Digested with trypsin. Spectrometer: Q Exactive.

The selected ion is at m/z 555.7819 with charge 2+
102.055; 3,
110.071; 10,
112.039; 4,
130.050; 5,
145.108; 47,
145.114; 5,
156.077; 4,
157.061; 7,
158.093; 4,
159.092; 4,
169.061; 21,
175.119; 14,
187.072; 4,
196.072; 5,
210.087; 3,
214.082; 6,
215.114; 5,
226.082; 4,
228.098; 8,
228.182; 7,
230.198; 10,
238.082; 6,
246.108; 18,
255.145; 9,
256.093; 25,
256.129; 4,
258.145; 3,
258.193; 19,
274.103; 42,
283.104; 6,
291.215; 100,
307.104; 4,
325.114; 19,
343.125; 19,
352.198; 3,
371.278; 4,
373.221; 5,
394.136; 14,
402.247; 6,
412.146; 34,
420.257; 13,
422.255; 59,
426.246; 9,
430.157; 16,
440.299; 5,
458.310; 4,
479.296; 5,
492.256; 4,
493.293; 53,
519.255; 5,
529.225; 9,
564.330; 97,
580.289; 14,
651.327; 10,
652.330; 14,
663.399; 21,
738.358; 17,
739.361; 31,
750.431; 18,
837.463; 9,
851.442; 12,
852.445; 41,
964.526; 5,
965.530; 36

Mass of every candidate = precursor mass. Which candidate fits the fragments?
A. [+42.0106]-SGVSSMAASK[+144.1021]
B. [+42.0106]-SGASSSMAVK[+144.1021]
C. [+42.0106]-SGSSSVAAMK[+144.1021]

C

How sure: 99%
Fragment assignments: y1+ = 291.215, y2+ = 422.255, y3+ = 493.293, y4+ = 564.330, y5+ = 663.399, y6+ = 750.431, y7+ = 837.463, b1+ = 130.050, b2+ = 187.072, b3+ = 274.103, b2-H2O+ = 169.061, b3-H2O+ = 256.093, b4-H2O+ = 343.125, b5-H2O+ = 430.157, b6-H2O+ = 529.225, a1+ = 102.055, a3+ = 246.108, internal SVA = 258.145, cleaved tag = 145.108